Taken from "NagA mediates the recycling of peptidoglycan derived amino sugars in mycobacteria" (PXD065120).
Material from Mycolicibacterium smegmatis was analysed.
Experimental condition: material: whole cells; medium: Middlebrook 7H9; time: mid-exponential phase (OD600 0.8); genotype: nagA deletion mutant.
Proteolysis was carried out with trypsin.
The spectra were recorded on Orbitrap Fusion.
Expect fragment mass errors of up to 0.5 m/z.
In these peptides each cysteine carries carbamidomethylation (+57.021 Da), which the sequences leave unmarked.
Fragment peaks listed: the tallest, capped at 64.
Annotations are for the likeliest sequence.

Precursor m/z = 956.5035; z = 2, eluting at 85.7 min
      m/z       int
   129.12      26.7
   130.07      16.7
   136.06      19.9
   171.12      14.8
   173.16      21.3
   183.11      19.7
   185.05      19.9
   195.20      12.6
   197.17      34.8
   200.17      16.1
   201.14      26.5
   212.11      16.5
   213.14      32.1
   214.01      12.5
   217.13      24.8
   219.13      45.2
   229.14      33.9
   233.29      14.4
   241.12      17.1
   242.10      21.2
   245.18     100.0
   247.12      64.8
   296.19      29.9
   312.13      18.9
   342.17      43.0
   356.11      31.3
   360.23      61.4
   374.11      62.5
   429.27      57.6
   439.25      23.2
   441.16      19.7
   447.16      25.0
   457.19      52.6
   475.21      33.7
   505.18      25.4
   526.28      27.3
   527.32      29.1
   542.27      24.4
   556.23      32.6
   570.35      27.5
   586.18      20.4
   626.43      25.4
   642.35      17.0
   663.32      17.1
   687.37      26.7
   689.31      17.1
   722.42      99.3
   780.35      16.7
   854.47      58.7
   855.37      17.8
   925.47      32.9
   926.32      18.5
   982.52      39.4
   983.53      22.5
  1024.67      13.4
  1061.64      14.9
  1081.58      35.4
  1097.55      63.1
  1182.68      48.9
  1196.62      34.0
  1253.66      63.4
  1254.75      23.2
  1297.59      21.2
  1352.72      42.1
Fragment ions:
  854.47 y7+
  925.47 y8+ +A
  1024.67 y9+ +V
  1081.58 y10+ +G
  1182.68 y11+ +T
  1253.66 y12+ +A
  1352.72 y13+ +V
  247.12 b2+ +M[Oxidation]V
  360.23 b3+ +L
  447.16 b4+ +S
  229.14 b2-H2O+
  342.17 b3-H2O+
  429.27 b4-H2O+
  542.27 b5-H2O+
  642.35 b6-NH3+
  219.13 a2+
  136.06 Imm-Y
  855.37 y7+ M+1
  926.32 y8+ M+1
  1254.75 y12+ M+1
ID: M[Oxidation]VLSIVATGVAPGSFYQR
Estimated probability: 99%
PTMs: oxidation on M1; Molecular formula: C86H138N22O25S; Calculated mass: 1910.9924 Da; Bond coverage: 10 of 17; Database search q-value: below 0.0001; Source protein: Linear gramicidin synthetase subunit D (mps2, Q3L891); Residues: 2376-2393; Species: Mycolicibacterium smegmatis; Measured neutral mass: 1910.992 Da; Stretches of unproven order: M1-V2, P12-R18